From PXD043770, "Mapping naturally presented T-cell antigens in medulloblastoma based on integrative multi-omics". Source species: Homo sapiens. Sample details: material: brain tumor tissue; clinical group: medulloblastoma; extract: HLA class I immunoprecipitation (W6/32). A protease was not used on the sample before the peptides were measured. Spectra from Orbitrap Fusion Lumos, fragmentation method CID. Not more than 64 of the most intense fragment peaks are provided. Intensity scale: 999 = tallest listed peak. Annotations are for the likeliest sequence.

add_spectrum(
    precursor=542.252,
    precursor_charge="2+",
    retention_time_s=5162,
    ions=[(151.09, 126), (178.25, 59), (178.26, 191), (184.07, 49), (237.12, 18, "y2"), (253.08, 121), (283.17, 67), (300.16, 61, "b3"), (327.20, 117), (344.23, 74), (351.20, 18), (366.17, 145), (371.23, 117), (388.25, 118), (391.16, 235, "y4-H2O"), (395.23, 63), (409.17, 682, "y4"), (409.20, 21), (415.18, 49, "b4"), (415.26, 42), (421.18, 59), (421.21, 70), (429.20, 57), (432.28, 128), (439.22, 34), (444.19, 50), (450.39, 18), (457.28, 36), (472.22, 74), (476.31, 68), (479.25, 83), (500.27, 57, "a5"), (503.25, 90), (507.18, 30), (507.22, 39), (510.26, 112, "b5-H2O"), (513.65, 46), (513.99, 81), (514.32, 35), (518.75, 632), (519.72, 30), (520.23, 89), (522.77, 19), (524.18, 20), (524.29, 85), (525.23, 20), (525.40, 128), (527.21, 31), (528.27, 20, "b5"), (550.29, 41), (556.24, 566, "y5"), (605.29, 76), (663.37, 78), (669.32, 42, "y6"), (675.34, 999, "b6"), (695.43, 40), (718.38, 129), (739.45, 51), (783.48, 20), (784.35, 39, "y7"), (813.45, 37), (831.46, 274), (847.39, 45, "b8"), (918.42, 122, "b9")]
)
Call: AEVDLFGDAF
Match confidence: very strong
Next best: nothing close
Calculated monoisotopic mass: 1082.4920 Da; Backbone bonds with an ion: 6 of 9; Species: Homo sapiens; Observed mass: 1082.489 Da; Order not shown by the fragments: A1-V3, G7-D8